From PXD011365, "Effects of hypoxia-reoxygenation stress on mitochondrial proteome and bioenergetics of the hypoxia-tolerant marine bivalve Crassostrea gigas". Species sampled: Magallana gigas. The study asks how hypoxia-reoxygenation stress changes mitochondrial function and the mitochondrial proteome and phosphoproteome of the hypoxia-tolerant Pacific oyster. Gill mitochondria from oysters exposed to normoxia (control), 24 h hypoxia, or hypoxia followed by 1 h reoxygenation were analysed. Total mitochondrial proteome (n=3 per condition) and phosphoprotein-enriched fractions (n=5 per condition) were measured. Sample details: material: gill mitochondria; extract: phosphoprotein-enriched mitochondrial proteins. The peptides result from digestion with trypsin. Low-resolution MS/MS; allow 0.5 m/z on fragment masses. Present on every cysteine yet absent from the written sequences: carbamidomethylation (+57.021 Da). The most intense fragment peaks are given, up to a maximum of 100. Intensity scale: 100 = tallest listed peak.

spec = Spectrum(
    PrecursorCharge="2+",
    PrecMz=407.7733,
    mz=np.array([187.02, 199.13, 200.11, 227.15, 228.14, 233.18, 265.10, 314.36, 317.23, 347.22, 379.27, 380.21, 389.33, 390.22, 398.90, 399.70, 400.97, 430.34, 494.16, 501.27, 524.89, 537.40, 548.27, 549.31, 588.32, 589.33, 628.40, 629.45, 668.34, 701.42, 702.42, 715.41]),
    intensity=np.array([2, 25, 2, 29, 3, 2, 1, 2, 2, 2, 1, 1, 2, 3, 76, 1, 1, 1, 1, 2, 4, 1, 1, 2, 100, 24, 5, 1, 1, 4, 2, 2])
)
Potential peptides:
#1 LLSALGLK: 0.99
Molecular formula: C38H71N9O10
Calculated monoisotopic mass: 813.5324 Da
Mass error: -0.4 ppm
Matched intensity: 86%
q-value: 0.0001
Fragment annotation:
a2: 199.13
b2: 227.15
prec-H2O^2+: 398.90
y5: 501.27
y6: 588.32
y6 M+1: 589.33
y7: 701.42
y7 M+1: 702.42